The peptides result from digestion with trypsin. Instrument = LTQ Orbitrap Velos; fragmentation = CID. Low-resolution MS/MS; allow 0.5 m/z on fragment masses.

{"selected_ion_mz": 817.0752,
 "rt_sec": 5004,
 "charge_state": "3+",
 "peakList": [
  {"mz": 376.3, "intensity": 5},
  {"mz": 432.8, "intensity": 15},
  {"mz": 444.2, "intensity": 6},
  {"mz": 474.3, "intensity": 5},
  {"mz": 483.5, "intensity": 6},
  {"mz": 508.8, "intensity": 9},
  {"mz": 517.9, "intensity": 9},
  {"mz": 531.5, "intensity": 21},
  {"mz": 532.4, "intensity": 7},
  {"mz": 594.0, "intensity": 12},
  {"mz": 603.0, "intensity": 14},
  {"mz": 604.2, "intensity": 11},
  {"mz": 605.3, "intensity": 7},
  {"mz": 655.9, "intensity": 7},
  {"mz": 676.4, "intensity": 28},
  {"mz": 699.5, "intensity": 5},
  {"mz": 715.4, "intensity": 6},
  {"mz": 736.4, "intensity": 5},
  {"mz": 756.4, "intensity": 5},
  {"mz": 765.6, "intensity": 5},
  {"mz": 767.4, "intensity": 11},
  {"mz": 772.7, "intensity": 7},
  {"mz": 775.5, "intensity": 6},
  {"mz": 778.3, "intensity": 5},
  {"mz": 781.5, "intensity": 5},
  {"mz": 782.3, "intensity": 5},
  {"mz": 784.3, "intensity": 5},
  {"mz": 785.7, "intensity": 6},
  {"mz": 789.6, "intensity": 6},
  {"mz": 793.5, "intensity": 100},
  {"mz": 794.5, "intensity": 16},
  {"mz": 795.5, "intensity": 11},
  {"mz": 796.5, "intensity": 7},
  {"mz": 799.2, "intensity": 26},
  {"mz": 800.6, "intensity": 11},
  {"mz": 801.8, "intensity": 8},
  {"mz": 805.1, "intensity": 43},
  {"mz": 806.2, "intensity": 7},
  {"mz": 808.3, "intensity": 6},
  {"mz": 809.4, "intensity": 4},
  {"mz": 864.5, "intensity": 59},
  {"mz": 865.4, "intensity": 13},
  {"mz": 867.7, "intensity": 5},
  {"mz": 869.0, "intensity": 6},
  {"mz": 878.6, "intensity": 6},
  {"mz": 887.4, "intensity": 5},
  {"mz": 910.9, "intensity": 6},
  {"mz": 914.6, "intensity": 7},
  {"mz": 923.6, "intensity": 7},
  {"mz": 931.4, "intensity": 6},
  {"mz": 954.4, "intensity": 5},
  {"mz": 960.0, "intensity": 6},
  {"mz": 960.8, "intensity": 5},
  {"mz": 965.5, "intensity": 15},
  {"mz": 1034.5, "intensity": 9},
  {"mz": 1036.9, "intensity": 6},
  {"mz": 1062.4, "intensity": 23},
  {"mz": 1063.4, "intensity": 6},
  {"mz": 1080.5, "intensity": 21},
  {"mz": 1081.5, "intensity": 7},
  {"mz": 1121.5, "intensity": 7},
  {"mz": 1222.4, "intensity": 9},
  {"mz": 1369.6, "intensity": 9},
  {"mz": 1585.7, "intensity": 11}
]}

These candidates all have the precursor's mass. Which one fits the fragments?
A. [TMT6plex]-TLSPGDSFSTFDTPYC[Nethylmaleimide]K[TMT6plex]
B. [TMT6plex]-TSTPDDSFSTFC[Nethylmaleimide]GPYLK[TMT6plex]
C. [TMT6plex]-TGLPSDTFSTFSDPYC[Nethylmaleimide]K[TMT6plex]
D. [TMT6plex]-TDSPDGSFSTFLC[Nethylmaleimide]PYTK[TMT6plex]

Final answer: A, [TMT6plex]-TLSPGDSFSTFDTPYC[Nethylmaleimide]K[TMT6plex]. Ion matches (b and y): 19 for A, 7 for B, 7 for C and 5 for D.

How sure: high, 99%
Fragment annotation:
y1+	376.3
y4++	432.8
b2+	444.2
b8-H2O++	508.8
b8++	517.9
b10-H2O++	603.0
y8-H2O++	655.9
b11-H2O++	676.4
y9-H2O++	699.5
y3+	767.4
b13++	793.5
b6+	800.6
y4+	864.5
y4+ iso1	865.4
b7+	887.4
b15-H2O++	914.6
b15++	923.6
y14++	960.0
y5+	965.5
b8+	1034.5
y6-H2O+	1062.4
y6+	1080.5
y6+ iso1	1081.5
b9+	1121.5
b11+	1369.6
b13+	1585.7